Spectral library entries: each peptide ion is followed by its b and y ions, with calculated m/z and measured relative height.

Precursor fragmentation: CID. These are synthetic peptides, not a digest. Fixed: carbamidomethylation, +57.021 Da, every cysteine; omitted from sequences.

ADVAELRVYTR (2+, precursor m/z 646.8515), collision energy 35
286.1397/1.0 = b3
404.2454/12.0 = y6 2+
439.2299/2.0 = y3
538.2984/3.0 = y4
553.8195/100.0 = y9 2+
755.4046/1.0 = b7
1017.5364/1.0 = b9
1118.5841/3.0 = b10

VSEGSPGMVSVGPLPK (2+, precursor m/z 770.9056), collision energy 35
244.1656/3.0 = y2
454.3024/4.0 = y4
460.2038/8.0 = b5
511.3239/18.0 = y5
541.3074/13.0 = y11 2+
557.2566/1.0 = b6
584.8234/4.0 = y12 2+
610.3923/8.0 = y6
613.3341/1.0 = y13 2+
677.8554/12.0 = y14 2+
697.4243/20.0 = y7
721.3714/6.0 = y15 2+
745.3185/5.0 = b8
796.4927/15.0 = y8
844.3869/9.0 = b9
927.5332/3.0 = y9
931.4189/3.0 = b10
984.5547/6.0 = y10
1030.4874/6.0 = b11
1081.6074/100.0 = y11
1087.5088/3.0 = b12
1168.6394/5.0 = y12
1225.6609/7.0 = y13
1297.6456/8.0 = b14

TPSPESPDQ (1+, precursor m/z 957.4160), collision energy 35
359.1561/24.0 = y3
383.1925/2.0 = b4
446.1881/33.0 = y4
512.2351/12.0 = b5
599.2672/39.0 = b6
672.2835/100.0 = y6
696.3199/2.0 = b7
759.3156/54.0 = y7
811.3469/82.0 = b8
856.3683/7.0 = y8

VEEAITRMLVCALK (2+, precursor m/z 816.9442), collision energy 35
260.1969/6.0 = y2
331.2340/10.0 = y3
358.1609/5.0 = b3
400.2191/3.0 = b7 2+
417.7324/3.0 = y7 2+
429.1980/5.0 = b4
465.7393/2.0 = b8 2+
491.2646/24.0 = y4
495.7830/2.0 = y8 2+
522.2813/5.0 = b9 2+
542.2820/7.0 = b5
546.3068/5.0 = y9 2+
571.8156/10.0 = b10 2+
590.3331/19.0 = y5
602.8489/7.0 = y10 2+
638.3674/30.0 = y11 2+
643.3297/7.0 = b6
651.8309/10.0 = b11 2+
687.3494/11.0 = b12 2+
702.8887/47.0 = y12 2+
703.4171/42.0 = y6
743.8915/15.0 = b13 2+
767.4100/19.0 = y13 2+
799.4308/100.0 = b7
834.4576/8.0 = y7
930.4713/9.0 = b8
990.5587/7.0 = y8
1043.5554/36.0 = b9
1091.6063/13.0 = y9
1142.6238/59.0 = b10
1204.6904/8.0 = y10
1275.7275/6.0 = y11
1302.6544/10.0 = b11
1373.6915/25.0 = b12
1404.7701/4.0 = y12
1486.7756/32.0 = b13

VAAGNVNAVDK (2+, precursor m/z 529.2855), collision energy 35
171.1128/17.0 = b2
242.1499/8.0 = b3
262.1397/12.0 = y2
299.1714/3.0 = b4
361.2082/6.0 = y3
380.2034/3.0 = y7 2+
408.7141/2.0 = y8 2+
413.2143/7.0 = b5
432.2453/7.0 = y4
444.2327/51.0 = y9 2+
479.7513/17.0 = y10 2+
512.2827/14.0 = b6
546.2882/39.0 = y5
626.3256/3.0 = b7
645.3566/21.0 = y6
697.3628/4.0 = b8
759.3995/15.0 = y7
796.4312/7.0 = b9
816.4210/43.0 = y8
887.4581/100.0 = y9
911.4581/6.0 = b10
958.4952/12.0 = y10

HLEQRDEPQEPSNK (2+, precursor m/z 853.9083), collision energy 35
251.1503/3.0 = b2
261.1557/2.0 = y2
348.1878/1.0 = y3
380.1928/4.0 = b3
400.2009/1.0 = y7 2+
445.2405/42.0 = y4
567.2703/2.0 = b9 2+
574.2831/5.0 = y5
631.7916/13.0 = b10 2+
664.3525/8.0 = b5
680.3180/3.0 = b11 2+
702.3417/1.0 = y6
723.8340/4.0 = b12 2+
728.8368/6.0 = y12 2+
779.3795/52.0 = b6
780.8555/30.0 = b13 2+
785.3788/14.0 = y13 2+
799.3945/55.0 = y7
908.4221/58.0 = b7
928.4371/21.0 = y8
1005.4749/1.0 = b8
1043.4640/5.0 = y9
1133.5334/16.0 = b9
1199.5651/6.0 = y10
1262.5760/100.0 = b10
1327.6237/8.0 = y11
1359.6288/1.0 = b11
1456.6663/7.0 = y12
1560.7037/1.0 = b13
1569.7504/1.0 = y13

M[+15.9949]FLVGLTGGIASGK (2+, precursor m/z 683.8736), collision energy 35
204.1343/1.0 = y2
291.1663/7.0 = y3
295.1111/20.0 = b2
345.6927/1.0 = y8 2+
362.2034/6.0 = y4
408.1952/58.0 = b3
475.2875/2.0 = y5
480.2797/2.0 = y11 2+
507.2636/27.0 = b4
532.3090/6.0 = y6
536.8217/2.0 = y12 2+
564.2850/5.0 = b5
589.3304/22.0 = y7
690.3781/17.0 = y8
778.4167/8.0 = b7
803.4622/10.0 = y9
835.4382/2.0 = b8
860.4836/100.0 = y10
892.4597/1.0 = b9
959.5520/52.0 = y11
1005.5438/4.0 = b10
1072.6361/14.0 = y12
1076.5809/5.0 = b11
1163.6129/3.0 = b12